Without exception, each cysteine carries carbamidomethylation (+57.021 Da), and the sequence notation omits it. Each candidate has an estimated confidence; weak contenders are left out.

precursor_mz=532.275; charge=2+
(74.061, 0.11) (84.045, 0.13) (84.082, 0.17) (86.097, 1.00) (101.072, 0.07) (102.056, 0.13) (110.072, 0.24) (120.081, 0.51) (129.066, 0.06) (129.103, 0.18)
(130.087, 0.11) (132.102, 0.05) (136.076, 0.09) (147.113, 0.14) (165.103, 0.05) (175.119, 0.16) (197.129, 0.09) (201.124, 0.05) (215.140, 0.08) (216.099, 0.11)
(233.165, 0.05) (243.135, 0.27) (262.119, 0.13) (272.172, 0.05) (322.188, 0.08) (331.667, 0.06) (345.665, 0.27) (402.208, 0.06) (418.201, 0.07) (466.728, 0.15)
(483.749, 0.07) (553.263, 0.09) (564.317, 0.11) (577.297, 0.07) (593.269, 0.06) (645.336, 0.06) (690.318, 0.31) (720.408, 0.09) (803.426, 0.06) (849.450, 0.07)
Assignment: PPQTEHIEL
Estimated confidence: very likely, 95%
Alternatives: n/a
Mods: none
Chemical formula: C47H74N12O16
Intensity explained: 53%
Cleavages seen: 5 of 8
Protein: Liver carboxylesterase 1 (CES1, P23141)
Position in protein: 559-567
Organism: Homo sapiens
Precursor neutral mass: 1062.535 Da
Ion assignments: 74.06 T immonium; 84.05 E-H2O immonium; 86.10 L/I immonium; 101.07 Q immonium; 102.06 E immonium; 110.07 H immonium; 132.10 y1; 243.14 y2-H2O; 345.67 b6^2; 402.21 b7^2; 466.73 b8^2; 483.75 y8^2; 553.26 b5; 593.27 int. PQTEH; 690.32 b6

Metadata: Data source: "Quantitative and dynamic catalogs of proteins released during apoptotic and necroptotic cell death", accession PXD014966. The sample derives from Homo sapiens. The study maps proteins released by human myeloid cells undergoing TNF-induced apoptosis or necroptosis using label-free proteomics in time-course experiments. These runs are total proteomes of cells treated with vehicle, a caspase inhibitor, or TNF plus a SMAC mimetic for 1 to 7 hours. Recorded for this sample: time: 1 h; method: label-free. Digested with trypsin. The method of fragmentation was HCD.